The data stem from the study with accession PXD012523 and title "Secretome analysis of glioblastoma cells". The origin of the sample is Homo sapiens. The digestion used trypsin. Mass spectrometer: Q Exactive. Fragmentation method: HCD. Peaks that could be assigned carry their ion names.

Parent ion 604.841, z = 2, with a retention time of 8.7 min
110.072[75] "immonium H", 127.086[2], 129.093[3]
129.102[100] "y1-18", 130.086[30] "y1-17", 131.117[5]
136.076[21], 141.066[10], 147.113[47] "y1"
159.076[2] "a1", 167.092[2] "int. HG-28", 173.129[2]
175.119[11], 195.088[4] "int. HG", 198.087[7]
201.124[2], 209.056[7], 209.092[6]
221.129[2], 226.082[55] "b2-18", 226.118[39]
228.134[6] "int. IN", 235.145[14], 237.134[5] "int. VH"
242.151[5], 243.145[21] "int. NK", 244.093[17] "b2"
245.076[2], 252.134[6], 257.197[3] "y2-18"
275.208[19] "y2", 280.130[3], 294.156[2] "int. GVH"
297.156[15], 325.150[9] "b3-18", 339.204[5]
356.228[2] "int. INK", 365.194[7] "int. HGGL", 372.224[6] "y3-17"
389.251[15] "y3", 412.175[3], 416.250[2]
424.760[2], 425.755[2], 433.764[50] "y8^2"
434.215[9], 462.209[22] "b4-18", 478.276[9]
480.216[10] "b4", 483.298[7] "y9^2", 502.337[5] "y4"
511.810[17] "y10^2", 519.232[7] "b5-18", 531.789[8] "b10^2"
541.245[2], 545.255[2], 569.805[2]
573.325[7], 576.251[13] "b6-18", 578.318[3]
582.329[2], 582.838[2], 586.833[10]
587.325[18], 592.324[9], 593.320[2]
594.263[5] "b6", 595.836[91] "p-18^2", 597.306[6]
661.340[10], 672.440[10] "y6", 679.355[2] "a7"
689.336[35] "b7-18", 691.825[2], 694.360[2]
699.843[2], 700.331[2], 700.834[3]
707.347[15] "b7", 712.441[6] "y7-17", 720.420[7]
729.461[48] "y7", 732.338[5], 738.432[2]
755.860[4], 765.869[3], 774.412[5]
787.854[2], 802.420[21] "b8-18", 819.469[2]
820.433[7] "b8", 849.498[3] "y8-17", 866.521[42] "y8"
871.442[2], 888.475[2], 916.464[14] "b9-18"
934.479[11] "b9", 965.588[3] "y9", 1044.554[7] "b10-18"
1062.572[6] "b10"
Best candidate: E[Carbamidomethyl]GVHGGLINKK, low; else [Carbamidomethyl]-EGVHGGLINKK, low
The peaks do not settle the modification site.
From protein: Profilin-1 (PFN1, P07737)